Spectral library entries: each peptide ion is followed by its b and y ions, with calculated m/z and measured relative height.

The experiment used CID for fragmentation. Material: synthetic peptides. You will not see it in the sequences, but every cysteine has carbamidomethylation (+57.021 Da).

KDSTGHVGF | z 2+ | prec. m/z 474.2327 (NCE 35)
166.09; 200 y1 | 223.11; 320 y2 | 244.13; 70 b2 | 258.63; 10 y5²⁺ | 309.16; 10 y6²⁺ | 313.65; 480 b6²⁺ |
322.18; 270 y3 | 331.16; 30 b3 | 363.18; 680 b7²⁺ | 391.69; 810 b8²⁺ | 410.19; 30 y8²⁺ | 432.21; 40 b4 |
459.24; 130 y4 | 489.23; 50 b5 | 516.26; 90 y5 | 617.30; 70 y6 | 626.29; 1000 b6 | 704.34; 270 y7 |
725.36; 390 b7 | 782.38; 70 b8 | 819.36; 700 y8

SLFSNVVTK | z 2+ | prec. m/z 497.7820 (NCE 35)
201.12; 280 b2 | 248.16; 50 y2 | 347.23; 40 y3 | 348.19; 90 b3 | 397.72; 310 y7²⁺ | 435.22; 20 b4 |
446.30; 20 y4 | 454.27; 20 y8²⁺ | 560.34; 50 y5 | 647.37; 260 y6 | 648.34; 90 b6 | 747.40; 30 b7 |
794.44; 1000 y7 | 848.45; 20 b8

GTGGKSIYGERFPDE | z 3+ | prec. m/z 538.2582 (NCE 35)
159.08; 30 b2 | 201.11; 10 b5²⁺ | 263.09; 40 y2 | 360.14; 340 y3 | 382.70; 60 b8²⁺ | 396.68; 20 y6²⁺ |
401.21; 20 b5 | 411.21; 30 b9²⁺ | 425.19; 170 y7²⁺ | 475.73; 50 b10²⁺ | 507.21; 410 y4 | 553.78; 210 b11²⁺ |
601.33; 150 b7 | 606.78; 10 y10²⁺ | 627.32; 440 b12²⁺ | 663.31; 90 y5 | 670.83; 10 y11²⁺ | 675.84; 180 b13²⁺ |
699.34; 70 y12²⁺ | 727.85; 980 y13²⁺ | 733.36; 1000 b14²⁺ | 764.39; 100 b8 | 792.35; 80 y6 | 821.42; 20 b9 |
849.37; 260 y7 | 1012.44; 30 y8

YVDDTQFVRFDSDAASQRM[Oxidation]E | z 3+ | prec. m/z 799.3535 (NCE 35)
263.14; 40 b2 | 295.10; 10 y2 | 378.17; 20 b3 | 451.20; 50 y3 | 493.19; 20 b4 | 505.71; 20 y9²⁺ |
562.77; 30 b9²⁺ | 579.26; 60 y4 | 594.24; 30 b5 | 636.31; 20 b10²⁺ | 666.29; 260 y5 | 693.82; 80 b11²⁺ |
714.81; 250 y12²⁺ | 722.30; 40 b6 | 737.32; 210 y6 | 764.35; 70 y13²⁺ | 808.36; 70 y7 | 830.37; 130 b14²⁺ |
837.88; 60 y14²⁺ | 865.89; 190 b15²⁺ | 869.37; 30 b7 | 901.91; 100 y15²⁺ | 909.40; 70 b16²⁺ | 923.39; 40 y8 |
952.43; 120 y16²⁺ | 968.44; 70 b8 | 973.43; 70 b17²⁺ | 1010.42; 190 y9 | 1051.48; 140 b18²⁺ | 1067.46; 1000 y18²⁺ |
1116.99; 50 y19²⁺ | 1124.54; 70 b9 | 1125.45; 100 y10 | 1272.52; 30 y11

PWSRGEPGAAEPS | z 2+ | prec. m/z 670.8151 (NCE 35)
203.10; 150 y2 | 284.14; 20 b2 | 332.15; 30 y3 | 357.17; 10 b6²⁺ | 403.18; 20 y4 | 434.21; 20 b8²⁺ |
469.73; 120 b9²⁺ | 505.25; 110 b10²⁺ | 527.27; 20 b4 | 529.25; 10 y11²⁺ | 569.77; 770 b11²⁺ | 584.29; 20 b5 |
618.29; 280 b12²⁺ | 622.29; 30 y12²⁺ | 628.29; 270 y7 | 713.34; 320 b6 | 867.41; 20 b8 | 938.45; 80 b9 |
970.46; 10 y10 | 1009.48; 170 b10 | 1057.49; 40 y11 | 1138.53; 1000 b11

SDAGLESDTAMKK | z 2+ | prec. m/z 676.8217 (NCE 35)
274.10; 10 b3 | 275.21; 60 y2 | 331.12; 110 b4 | 347.18; 150 y6²⁺ | 390.70; 20 y7²⁺ | 406.25; 60 y3 |
444.21; 110 b5 | 455.22; 30 y8²⁺ | 477.29; 60 y4 | 511.76; 150 y9²⁺ | 573.25; 100 b6 | 575.79; 1000 y11²⁺ |
578.33; 210 y5 | 603.77; 50 b12²⁺ | 633.31; 170 y12²⁺ | 660.28; 180 b7 | 693.36; 60 y6 | 775.31; 120 b8 |
780.39; 390 y7 | 876.36; 70 b9 | 909.43; 420 y8 | 947.40; 30 b10 | 1022.52; 70 y9 | 1078.44; 70 b11 |
1079.54; 100 y10 | 1150.58; 20 y11 | 1206.53; 60 b12

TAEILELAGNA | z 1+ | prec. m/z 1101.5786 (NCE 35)
415.22; 30 b4 | 445.24; 20 y5 | 528.30; 20 b5 | 574.28; 60 y6 | 657.35; 170 b6 | 687.37; 30 y7 |
770.43; 400 b7 | 800.45; 50 y8 | 841.47; 1000 b8 | 898.49; 410 b9 | 929.49; 40 y9 | 1000.53; 20 y10 |
1012.53; 880 b10

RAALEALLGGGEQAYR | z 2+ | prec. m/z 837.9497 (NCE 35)
299.18; 25 b3 | 338.18; 62 y2 | 409.22; 99 y3 | 412.27; 74 b4 | 419.20; 25 y8²⁺ | 475.74; 12 y9²⁺ |
476.78; 12 b10²⁺ | 505.29; 25 b11²⁺ | 532.28; 25 y10²⁺ | 537.28; 1000 y4 | 541.31; 556 b5 | 567.80; 12 y11²⁺ |
569.81; 37 b12²⁺ | 612.35; 136 b6 | 632.32; 12 y12²⁺ | 633.84; 25 b13²⁺ | 666.32; 37 y5 | 669.36; 62 b14²⁺ |
723.34; 161 y6 | 724.38; 62 y14²⁺ | 725.43; 370 b7 | 759.90; 25 y15²⁺ | 780.36; 210 y7 | 838.51; 25 b8 |
895.54; 173 b9 | 950.47; 235 y9 | 952.56; 136 b10 | 1009.58; 99 b11 | 1063.55; 198 y10 | 1134.59; 1000 y11 |
1138.62; 753 b12 | 1263.63; 148 y12 | 1266.68; 148 b13 | 1337.72; 235 b14 | 1376.72; 74 y13 | 1447.75; 148 y14 |
1500.78; 296 b15 | 1518.79; 284 y15

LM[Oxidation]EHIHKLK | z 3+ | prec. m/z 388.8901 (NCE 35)
147.11; 56 y1 | 260.20; 56 y2 | 261.13; 111 b2 | 263.18; 83 y4²⁺ | 319.72; 167 y5²⁺ | 320.66; 56 b5²⁺ |
452.77; 722 y7²⁺ | 509.78; 139 b8²⁺ | 525.35; 222 y4 | 526.29; 1000 y8²⁺ | 527.23; 611 b4 | 640.31; 28 b5

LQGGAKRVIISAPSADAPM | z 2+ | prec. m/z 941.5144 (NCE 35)
318.15; 32 y3 | 433.18; 11 y4 | 504.21; 11 y5 | 518.83; 11 b10²⁺ | 591.24; 21 y6 | 688.30; 287 y7 |
689.91; 32 b14²⁺ | 711.43; 32 b7 | 725.43; 74 b15²⁺ | 728.40; 11 y14²⁺ | 759.33; 106 y8 | 782.94; 1000 b16²⁺ |
792.43; 170 y16²⁺ | 810.49; 192 b8 | 818.46; 500 b17²⁺ | 820.94; 85 y17²⁺ | 846.37; 106 y9 | 866.99; 74 b18²⁺ |
884.97; 43 y18²⁺ | 923.58; 873 b9 | 959.45; 21 y10 | 1036.66; 426 b10 | 1123.69; 85 b11 | 1194.73; 564 b12 |
1291.78; 21 b13 | 1327.70; 32 y13 | 1378.82; 21 b14 | 1449.85; 11 b15 | 1564.88; 106 b16 | 1635.92; 138 b17 |
1640.88; 21 y17

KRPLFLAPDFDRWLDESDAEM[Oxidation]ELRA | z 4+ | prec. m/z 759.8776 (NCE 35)
246.16; 41 y2 | 359.24; 31 y3 | 378.25; 10 b6²⁺ | 413.77; 122 b7²⁺ | 418.20; 20 y7²⁺ | 488.28; 61 y4 |
519.23; 31 y9²⁺ | 585.99; 20 b14³⁺ | 593.34; 20 b10²⁺ | 624.34; 41 b15³⁺ | 635.32; 102 y5 | 641.27; 20 y11²⁺ |
642.41; 20 b5 | 667.35; 61 b16³⁺ | 696.36; 82 b17³⁺ | 697.81; 41 y12²⁺ | 705.31; 20 y17³⁺ | 728.91; 71 b12²⁺ |
734.70; 194 b18³⁺ | 737.66; 1000 y18³⁺ | 801.40; 133 b20³⁺ | 821.95; 10 b13²⁺ | 826.53; 224 b7 | 835.40; 51 y7 |
850.41; 133 b21³⁺ | 868.90; 10 y14²⁺ | 878.49; 61 b14²⁺ | 893.42; 122 b22³⁺ | 926.41; 31 y15²⁺ | 931.12; 286 b23³⁺ |
936.00; 51 b15²⁺ | 950.42; 41 y8 | 983.15; 41 b24³⁺ | 999.95; 31 y16²⁺ | 1000.52; 92 b16²⁺ | 1037.46; 82 y9 |
1038.61; 61 b9 | 1044.04; 31 b17²⁺ | 1057.46; 20 y17²⁺ | 1101.55; 71 b18²⁺ | 1105.99; 388 y18²⁺ | 1137.07; 41 b19²⁺ |
1141.51; 31 y19²⁺ | 1166.50; 10 y10 | 1201.59; 31 b20²⁺ | 1281.53; 10 y11

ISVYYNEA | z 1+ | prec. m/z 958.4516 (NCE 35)
333.14; 47 y3 | 463.26; 58 b4 | 496.20; 314 y4 | 626.32; 209 b5 | 659.27; 582 y5 | 740.36; 326 b6 |
758.34; 233 y6 | 845.37; 70 y7 | 869.40; 1000 b7